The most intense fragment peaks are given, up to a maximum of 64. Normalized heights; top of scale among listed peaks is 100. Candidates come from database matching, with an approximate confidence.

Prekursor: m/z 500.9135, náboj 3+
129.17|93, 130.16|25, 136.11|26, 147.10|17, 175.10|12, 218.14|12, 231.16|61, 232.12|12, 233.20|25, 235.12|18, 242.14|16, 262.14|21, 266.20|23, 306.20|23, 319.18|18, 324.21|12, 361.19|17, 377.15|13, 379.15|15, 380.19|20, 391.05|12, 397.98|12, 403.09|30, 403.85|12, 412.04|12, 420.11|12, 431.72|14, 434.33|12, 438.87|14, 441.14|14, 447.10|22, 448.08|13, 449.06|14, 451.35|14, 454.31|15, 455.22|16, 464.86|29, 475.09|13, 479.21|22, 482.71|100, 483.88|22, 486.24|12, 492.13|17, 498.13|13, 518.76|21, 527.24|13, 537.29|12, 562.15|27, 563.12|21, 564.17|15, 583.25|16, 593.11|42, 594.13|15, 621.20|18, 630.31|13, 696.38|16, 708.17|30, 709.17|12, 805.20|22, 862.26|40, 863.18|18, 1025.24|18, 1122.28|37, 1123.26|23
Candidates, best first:
1. IKHPYGPDNC(+57.02)TAK | 99%
PTMs: carbamidomethylation on C10; Molecular formula: C65H101N19O20S; Precursor error: -0.3 ppm; Observed mass: 1499.719 Da; Residues whose order the peaks leave open: I1-K2
Labelled peaks: 136.11 immonium Y, 147.10 y(1), 218.14 y(2), 242.14 b(2), 319.18 y(3), 379.15 b(3), 403.09 y(7)++, 431.72 y(8)++, 479.21 y(4), 562.15 y(10)++, 593.11 y(5), 594.13 y(5) 13C, 621.20 b(5)-H2O or y(11)-H2O++, 630.31 y(11)++, 696.38 b(6), 708.17 y(6), 709.17 y(6) 13C, 805.20 y(7), 862.26 y(8), 863.18 y(8) 13C, 1025.24 y(9), 1122.28 y(10), 1123.26 y(10) 13C

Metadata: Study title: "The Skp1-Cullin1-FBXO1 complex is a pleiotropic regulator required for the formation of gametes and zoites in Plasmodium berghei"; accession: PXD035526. Sample organism: Plasmodium berghei anka. The sample: strain: ANKA; extract: anti-HA co-immunoprecipitation. Low-resolution MS/MS; allow 0.5 m/z on fragment masses.